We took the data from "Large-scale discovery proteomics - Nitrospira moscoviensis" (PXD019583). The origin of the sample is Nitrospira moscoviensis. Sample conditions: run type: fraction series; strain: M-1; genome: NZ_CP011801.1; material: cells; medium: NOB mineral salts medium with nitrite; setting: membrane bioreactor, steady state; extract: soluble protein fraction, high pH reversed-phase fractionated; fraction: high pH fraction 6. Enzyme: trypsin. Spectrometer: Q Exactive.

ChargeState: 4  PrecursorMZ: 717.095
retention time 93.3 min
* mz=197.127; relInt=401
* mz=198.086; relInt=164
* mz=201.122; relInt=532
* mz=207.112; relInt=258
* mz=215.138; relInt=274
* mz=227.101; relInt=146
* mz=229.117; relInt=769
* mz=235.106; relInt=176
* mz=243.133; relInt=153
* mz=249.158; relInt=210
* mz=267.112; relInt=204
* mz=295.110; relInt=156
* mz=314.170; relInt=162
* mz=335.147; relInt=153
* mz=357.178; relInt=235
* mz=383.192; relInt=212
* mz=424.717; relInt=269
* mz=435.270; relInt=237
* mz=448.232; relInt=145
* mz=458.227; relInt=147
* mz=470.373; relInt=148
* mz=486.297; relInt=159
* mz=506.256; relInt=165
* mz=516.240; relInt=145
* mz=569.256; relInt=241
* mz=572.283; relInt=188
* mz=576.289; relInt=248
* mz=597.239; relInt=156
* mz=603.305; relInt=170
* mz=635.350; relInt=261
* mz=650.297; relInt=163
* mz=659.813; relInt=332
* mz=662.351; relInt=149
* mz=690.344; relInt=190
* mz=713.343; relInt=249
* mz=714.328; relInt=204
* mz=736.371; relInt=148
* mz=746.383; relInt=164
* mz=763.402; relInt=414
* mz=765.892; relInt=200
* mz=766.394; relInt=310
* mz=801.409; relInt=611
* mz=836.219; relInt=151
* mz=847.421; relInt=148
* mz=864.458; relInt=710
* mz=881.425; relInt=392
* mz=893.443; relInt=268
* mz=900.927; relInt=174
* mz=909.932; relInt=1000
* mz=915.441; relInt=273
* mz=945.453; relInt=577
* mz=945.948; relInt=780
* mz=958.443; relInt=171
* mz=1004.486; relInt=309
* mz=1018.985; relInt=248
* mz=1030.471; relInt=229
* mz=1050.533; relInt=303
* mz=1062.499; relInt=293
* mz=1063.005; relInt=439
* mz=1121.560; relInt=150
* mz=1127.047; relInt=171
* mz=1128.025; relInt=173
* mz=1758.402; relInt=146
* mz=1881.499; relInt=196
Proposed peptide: ALEEGLESFAGC[Carbamidomethyl]AVISSHDRWFLDR
Posterior probability: 90%
Calculated mass: 2864.3552 Da; Backbone bonds with an ion: 10 of 24; From protein: Energy-dependent translational throttle protein EttA (yjjK, A0A0K2GK24); Species: Nitrospira moscoviensis; Observed mass: 2864.351 Da; Stretches of unproven order: A1-E3, E4-E7, V14-I15, S16-R20, W21-R25
Ions assigned:
* mz=197.127; relInt=401; ion=unknown
* mz=198.086; relInt=164; ion=unknown
* mz=201.122; relInt=532; ion=unknown
* mz=207.112; relInt=258; ion=unknown
* mz=215.138; relInt=274; ion=unknown
* mz=227.101; relInt=146; ion=unknown
* mz=229.117; relInt=769; ion=unknown
* mz=235.106; relInt=176; ion=unknown
* mz=243.133; relInt=153; ion=unknown
* mz=249.158; relInt=210; ion=unknown
* mz=267.112; relInt=204; ion=unknown
* mz=295.110; relInt=156; ion=unknown
* mz=314.170; relInt=162; ion=b3
* mz=335.147; relInt=153; ion=unknown
* mz=357.178; relInt=235; ion=unknown
* mz=383.192; relInt=212; ion=unknown
* mz=424.717; relInt=269; ion=unknown
* mz=435.270; relInt=237; ion=unknown
* mz=448.232; relInt=145; ion=unknown
* mz=458.227; relInt=147; ion=unknown
* mz=470.373; relInt=148; ion=unknown
* mz=486.297; relInt=159; ion=unknown
* mz=506.256; relInt=165; ion=unknown
* mz=516.240; relInt=145; ion=unknown
* mz=569.256; relInt=241; ion=unknown
* mz=572.283; relInt=188; ion=unknown
* mz=576.289; relInt=248; ion=unknown
* mz=597.239; relInt=156; ion=unknown
* mz=603.305; relInt=170; ion=unknown
* mz=635.350; relInt=261; ion=unknown
* mz=650.297; relInt=163; ion=unknown
* mz=659.813; relInt=332; ion=y10^2
* mz=662.351; relInt=149; ion=unknown
* mz=690.344; relInt=190; ion=unknown
* mz=713.343; relInt=249; ion=unknown
* mz=714.328; relInt=204; ion=unknown
* mz=736.371; relInt=148; ion=y5
* mz=746.383; relInt=164; ion=unknown
* mz=763.402; relInt=414; ion=unknown
* mz=765.892; relInt=200; ion=y12^2
* mz=766.394; relInt=310; ion=y12^2 iso1
* mz=801.409; relInt=611; ion=y13^2
* mz=836.219; relInt=151; ion=unknown
* mz=847.421; relInt=148; ion=unknown
* mz=864.458; relInt=710; ion=unknown
* mz=881.425; relInt=392; ion=y14^2
* mz=893.443; relInt=268; ion=unknown
* mz=900.927; relInt=174; ion=y15-18^2
* mz=909.932; relInt=1000; ion=y15^2
* mz=915.441; relInt=273; ion=unknown
* mz=945.453; relInt=577; ion=y16^2
* mz=945.948; relInt=780; ion=y16^2 iso1
* mz=958.443; relInt=171; ion=b9-18
* mz=1004.486; relInt=309; ion=unknown
* mz=1018.985; relInt=248; ion=y17^2
* mz=1030.471; relInt=229; ion=unknown
* mz=1050.533; relInt=303; ion=unknown
* mz=1062.499; relInt=293; ion=y18^2
* mz=1063.005; relInt=439; ion=y18^2 iso1
* mz=1121.560; relInt=150; ion=unknown
* mz=1127.047; relInt=171; ion=unknown
* mz=1128.025; relInt=173; ion=unknown
* mz=1758.402; relInt=146; ion=unknown
* mz=1881.499; relInt=196; ion=unknown